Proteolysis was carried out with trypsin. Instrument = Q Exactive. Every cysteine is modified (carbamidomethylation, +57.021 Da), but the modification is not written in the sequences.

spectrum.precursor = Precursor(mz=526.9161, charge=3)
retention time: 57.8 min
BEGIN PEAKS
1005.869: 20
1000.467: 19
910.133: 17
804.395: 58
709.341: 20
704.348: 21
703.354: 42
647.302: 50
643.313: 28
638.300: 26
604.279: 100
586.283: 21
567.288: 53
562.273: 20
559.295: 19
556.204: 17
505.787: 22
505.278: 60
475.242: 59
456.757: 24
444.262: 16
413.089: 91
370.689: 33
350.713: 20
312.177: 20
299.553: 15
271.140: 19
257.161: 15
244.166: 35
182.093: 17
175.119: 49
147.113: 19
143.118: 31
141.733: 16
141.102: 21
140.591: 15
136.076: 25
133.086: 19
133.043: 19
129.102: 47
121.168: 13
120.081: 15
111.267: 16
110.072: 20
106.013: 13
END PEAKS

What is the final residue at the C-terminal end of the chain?
R, that is, arginine.

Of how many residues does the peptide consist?
Residues: 12.

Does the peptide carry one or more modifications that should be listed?
Yes, the peptide carries a diglycine remnant of ubiquitin on K6.

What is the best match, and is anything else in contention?
DGLCSK[GG]TVEYHR
Chance of being right: 99%

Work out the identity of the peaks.
imm. H at 110.07; imm. C(cam) at 133.04; imm. Y at 136.08; y1 at 175.12; y2 at 312.18; y3 at 475.24; y8²⁺ at 567.29; y4-H2O at 586.28; y4 at 604.28; y9-H2O²⁺ at 638.30; y9²⁺ at 647.30; y5 at 703.35; y6 at 804.40